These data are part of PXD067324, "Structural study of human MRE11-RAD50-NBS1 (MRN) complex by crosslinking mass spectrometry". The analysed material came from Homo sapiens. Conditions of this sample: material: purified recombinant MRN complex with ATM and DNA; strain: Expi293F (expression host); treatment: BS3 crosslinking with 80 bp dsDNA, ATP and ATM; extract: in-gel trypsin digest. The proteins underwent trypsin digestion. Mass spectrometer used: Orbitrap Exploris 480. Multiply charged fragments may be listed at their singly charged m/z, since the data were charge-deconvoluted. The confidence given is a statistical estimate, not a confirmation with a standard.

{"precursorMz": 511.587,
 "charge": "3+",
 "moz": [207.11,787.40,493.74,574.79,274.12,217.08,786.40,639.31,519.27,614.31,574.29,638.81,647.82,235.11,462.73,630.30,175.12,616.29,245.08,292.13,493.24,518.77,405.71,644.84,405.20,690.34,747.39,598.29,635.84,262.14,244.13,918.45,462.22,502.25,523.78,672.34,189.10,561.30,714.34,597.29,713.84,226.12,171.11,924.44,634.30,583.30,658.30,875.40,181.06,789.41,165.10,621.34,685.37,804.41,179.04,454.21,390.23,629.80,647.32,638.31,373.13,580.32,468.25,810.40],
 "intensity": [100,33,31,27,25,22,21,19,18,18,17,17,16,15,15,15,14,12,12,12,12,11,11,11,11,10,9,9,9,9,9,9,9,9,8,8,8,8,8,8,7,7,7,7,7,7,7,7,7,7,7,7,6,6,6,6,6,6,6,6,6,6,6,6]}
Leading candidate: N[+0.9840]EELKEVEEERK
Chance of being right: 90%
Close rivals: none found
Mods: deamidation on N1 | Formula: C63H105N17O27 | Cleavages seen: 7 of 11 | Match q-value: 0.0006 | Species: Homo sapiens | Neutral mass: 1531.739 Da | Order not fixed by the main ion series: N1-E2, E9-K12
Peak labels: y4 561.30, y5 690.34, y6 789.41, y7 918.45, y8(2+) 523.78, y9(2+) 580.32, y10(2+) 644.84, b2 245.08, y10-H2O(2+) 635.84, b5-H2O 597.29, a2 217.08